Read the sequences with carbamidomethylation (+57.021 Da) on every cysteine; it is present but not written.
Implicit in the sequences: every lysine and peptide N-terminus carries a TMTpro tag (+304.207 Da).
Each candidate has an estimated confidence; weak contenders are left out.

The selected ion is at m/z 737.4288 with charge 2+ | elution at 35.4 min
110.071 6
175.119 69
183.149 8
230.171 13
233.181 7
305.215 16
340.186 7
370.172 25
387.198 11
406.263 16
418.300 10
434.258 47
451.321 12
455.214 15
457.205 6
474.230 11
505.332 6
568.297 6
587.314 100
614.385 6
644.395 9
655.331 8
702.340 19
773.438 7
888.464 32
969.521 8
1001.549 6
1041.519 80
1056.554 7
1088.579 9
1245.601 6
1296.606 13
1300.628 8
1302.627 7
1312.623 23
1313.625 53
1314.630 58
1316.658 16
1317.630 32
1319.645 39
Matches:
1. ISPEEYK | 85%
2. anything else | 15%
Modifications: only the fixed ones
Molecular formula: C55[13C]14H110N10[15N]4O20
Matched intensity: 8%
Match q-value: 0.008
Protein's organism: Homo sapiens
Order not fixed by the main ion series: P3-E5
Assigned peaks: 305.215 = intact tag | 418.300 = b1 | 451.321 = y1 | 505.332 = b2 | 614.385 = y2 | 969.521 = y5 | 1056.554 = y6
Looks chimeric with: EPIEDLSPDR/2 at m/z 737.89, with 175.119 = y1 | 387.198 = y3 | 474.230 = y4 | 587.314 = y5 | 644.395 = b3 | 702.340 = y6 | 773.438 = b4 | 888.464 = b5 | 1001.549 = b6 | 1041.519 = y9 | 1088.579 = b7

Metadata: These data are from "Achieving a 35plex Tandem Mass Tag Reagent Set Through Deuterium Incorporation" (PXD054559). The sample originates from Homo sapiens. Sample details: material: cells. The digesting enzyme was trypsin. The experiment used HCD for fragmentation.